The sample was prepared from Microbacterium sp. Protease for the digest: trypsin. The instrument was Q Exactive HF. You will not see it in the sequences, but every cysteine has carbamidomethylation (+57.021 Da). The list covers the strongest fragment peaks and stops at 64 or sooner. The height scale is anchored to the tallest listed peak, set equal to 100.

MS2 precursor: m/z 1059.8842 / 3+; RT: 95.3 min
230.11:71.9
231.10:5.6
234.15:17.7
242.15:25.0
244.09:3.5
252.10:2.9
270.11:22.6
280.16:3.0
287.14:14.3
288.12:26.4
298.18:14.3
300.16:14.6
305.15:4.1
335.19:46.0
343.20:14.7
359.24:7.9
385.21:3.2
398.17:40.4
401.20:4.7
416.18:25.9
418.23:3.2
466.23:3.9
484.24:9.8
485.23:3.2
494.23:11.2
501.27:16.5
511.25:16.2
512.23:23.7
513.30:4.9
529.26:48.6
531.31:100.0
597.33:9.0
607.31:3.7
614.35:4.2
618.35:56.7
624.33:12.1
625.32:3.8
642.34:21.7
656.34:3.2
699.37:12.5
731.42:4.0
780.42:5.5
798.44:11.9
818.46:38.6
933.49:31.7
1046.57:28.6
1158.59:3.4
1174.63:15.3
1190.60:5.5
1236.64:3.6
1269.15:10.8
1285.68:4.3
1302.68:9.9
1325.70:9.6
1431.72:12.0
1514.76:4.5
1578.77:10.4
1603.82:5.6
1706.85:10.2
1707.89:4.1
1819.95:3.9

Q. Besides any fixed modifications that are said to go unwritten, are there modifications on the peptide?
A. Yes, this peptide carries oxidation on M16.

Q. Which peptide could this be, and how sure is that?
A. GETQILGVTTLNMLKM[Oxidation]EQQIDSLSPVTSK (0.98)

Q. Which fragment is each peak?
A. 531.31 y5 | 230.11 TQ internal | 618.35 y6 | 529.26 b5 | 335.19 y3 | 398.17 b4-18 | 818.46 y8 | 933.49 y9 | 1046.57 y10 | 288.12 b3 | 416.18 b4 | 242.15 QI internal | 512.23 b5-17 | 270.11 b3-18 | 642.34 b6 | 234.15 y2 | 501.27 a5 | 511.25 b5-18 | 1174.63 y11 | 343.20 TQI internal | 298.18 LSP internal | 699.37 b7 | 624.33 b6-18 | 1431.72 y13 | 798.44 b8 | 1578.77 y14 | 1706.85 y15 | 1302.68 y12 | 231.10 ET internal | 780.42 b8-18 | 1190.60 y21(2+) | 513.30 y5-18 | 1285.68 y12-17 | 614.35 a6 | 731.42 y7 | 1819.95 y16 | 625.32 b6-17 | 385.21 SLSP internal | 485.23 QQID internal | 280.16 LSP-18 internal

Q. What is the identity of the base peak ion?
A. m/z 531.31 represents y5, namely the last 5 residues (PVTSK), charge 1+.